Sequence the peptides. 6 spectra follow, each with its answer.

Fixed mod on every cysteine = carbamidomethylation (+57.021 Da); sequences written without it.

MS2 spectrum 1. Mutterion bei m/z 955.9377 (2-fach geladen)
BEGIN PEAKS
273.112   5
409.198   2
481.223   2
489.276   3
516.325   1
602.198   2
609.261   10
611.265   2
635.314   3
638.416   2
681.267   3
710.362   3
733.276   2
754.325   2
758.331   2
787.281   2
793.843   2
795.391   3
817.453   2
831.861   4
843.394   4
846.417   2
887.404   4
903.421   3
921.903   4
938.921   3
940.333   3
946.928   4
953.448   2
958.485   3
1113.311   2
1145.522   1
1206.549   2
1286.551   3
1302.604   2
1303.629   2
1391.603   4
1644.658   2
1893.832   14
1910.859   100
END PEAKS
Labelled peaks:
609.26  b5
843.39  y8
887.40  y16^2
946.93  parent-H2O^2
953.45  y9-H2O
1302.60  y12
1391.60  b12
1910.86  parent
Suggested sequence: HLENDPSFQAHDTSGQK (good, 90%)
Mods: none
Formula: C80H119N25O30
Theoretical neutral mass: 1909.8555 Da
Taxon: Mus musculus

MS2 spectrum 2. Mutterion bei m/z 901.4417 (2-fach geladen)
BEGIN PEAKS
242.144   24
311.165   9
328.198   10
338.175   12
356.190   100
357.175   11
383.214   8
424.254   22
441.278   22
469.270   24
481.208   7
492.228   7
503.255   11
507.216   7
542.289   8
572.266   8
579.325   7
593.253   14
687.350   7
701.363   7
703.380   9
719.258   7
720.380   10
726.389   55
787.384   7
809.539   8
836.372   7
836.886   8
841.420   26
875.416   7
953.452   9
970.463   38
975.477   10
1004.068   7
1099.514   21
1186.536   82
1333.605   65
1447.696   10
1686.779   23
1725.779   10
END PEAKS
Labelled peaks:
328.20  a3
356.19  b3
469.27  b4
579.33  y4
703.38  b6
726.39  y5
836.37  y13-NH3^2
841.42  y6
953.45  y7-NH3
970.46  y7
1099.51  y8
1186.54  y9
1333.61  y10
1447.70  b12-NH3
Suggested sequence: IQNIFSEEDFQLYR (firm, 99%)
Mods: none
Formula: C82H120N20O26
Theoretical neutral mass: 1800.8683 Da
Taxon: Mus musculus

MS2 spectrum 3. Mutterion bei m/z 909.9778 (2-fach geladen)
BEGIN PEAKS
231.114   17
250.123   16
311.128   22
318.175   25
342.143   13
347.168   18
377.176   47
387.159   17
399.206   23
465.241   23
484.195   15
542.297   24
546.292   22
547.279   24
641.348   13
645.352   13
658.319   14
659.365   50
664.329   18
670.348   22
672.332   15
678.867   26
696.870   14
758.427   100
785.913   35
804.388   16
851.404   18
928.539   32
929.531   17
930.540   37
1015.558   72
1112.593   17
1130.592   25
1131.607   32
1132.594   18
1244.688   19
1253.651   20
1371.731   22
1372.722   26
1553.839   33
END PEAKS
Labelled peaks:
231.11  b2-H2O
377.18  b3
399.21  y3
641.35  y5-H2O
659.37  y5
672.33  b6-NH3
758.43  y6
785.91  y14^2
804.39  b7
928.54  y8
1015.56  y9
1112.59  y10-H2O
1130.59  y10
1371.73  y12
Suggested sequence: FTQAQLDSGLVLFSHR (firm, 99%)
Mods: none
Formula: C82H127N23O24
Theoretical neutral mass: 1817.9424 Da
Taxon: Mus musculus

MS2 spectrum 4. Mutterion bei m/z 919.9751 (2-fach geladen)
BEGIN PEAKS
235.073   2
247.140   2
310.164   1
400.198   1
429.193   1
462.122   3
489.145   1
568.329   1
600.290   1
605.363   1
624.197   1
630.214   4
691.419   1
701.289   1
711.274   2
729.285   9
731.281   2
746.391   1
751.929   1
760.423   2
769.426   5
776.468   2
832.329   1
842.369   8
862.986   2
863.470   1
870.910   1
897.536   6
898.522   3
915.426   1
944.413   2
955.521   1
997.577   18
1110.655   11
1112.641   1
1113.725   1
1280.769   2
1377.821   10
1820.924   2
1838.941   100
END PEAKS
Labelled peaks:
462.12  b4
605.36  y11^2
630.21  b6
701.29  a7
711.27  b7-H2O
729.29  b7
760.42  y14-H2O^2
769.43  y14^2
842.37  b8
997.58  y9
1110.66  y10
1280.77  y12
1377.82  y13
1838.94  parent
Suggested sequence: DGECPAVITPSKPLAQR (good, 90%)
Mods: only the fixed ones
Formula: C78H131N23O26S
Theoretical neutral mass: 1837.9356 Da
Taxon: Mus musculus

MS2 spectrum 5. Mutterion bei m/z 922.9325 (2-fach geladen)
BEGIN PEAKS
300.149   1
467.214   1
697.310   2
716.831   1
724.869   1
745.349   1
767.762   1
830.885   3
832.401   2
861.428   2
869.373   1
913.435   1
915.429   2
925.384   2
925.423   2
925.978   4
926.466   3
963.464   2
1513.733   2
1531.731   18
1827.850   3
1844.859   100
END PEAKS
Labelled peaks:
697.31  b7
830.89  y14^2
861.43  y7
1513.73  y13-H2O
1531.73  y13
1844.86  parent
Suggested sequence: SPEPGQTWTHEVFSSR (good, 90%)
Mods: none
Formula: C81H117N23O27
Theoretical neutral mass: 1843.8489 Da
Taxon: Mus musculus

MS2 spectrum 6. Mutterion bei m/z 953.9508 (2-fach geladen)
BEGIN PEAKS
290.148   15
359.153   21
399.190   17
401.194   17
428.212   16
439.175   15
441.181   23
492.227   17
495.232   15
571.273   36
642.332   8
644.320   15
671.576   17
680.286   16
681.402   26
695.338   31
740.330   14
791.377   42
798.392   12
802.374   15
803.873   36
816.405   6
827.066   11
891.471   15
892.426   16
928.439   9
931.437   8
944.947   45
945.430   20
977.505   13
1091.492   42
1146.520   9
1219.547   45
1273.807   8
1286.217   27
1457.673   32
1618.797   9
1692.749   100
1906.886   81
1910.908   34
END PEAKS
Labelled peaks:
290.15  y2
571.27  b6-H2O
695.34  y11^2
791.38  y6
798.39  b8-H2O
816.41  b8
928.44  y7
944.95  parent-H2O^2
945.43  parent-NH3^2
1091.49  y8
1219.55  y9
1692.75  y14
Suggested sequence: TLSTDAVQYHLQMEDR (good, 90%)
Mods: none
Formula: C80H127N23O29S
Theoretical neutral mass: 1905.8891 Da
Taxon: Mus musculus

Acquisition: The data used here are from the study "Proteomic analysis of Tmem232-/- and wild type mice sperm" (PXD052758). The sample originates from Mus musculus. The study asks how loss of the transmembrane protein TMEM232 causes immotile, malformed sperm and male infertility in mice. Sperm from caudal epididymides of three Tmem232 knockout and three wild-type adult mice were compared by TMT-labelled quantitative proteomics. Digested with trypsin. Acquisition instrument: timsTOF Pro. Fragments with a clear isotope pattern were recalculated as singly charged ions.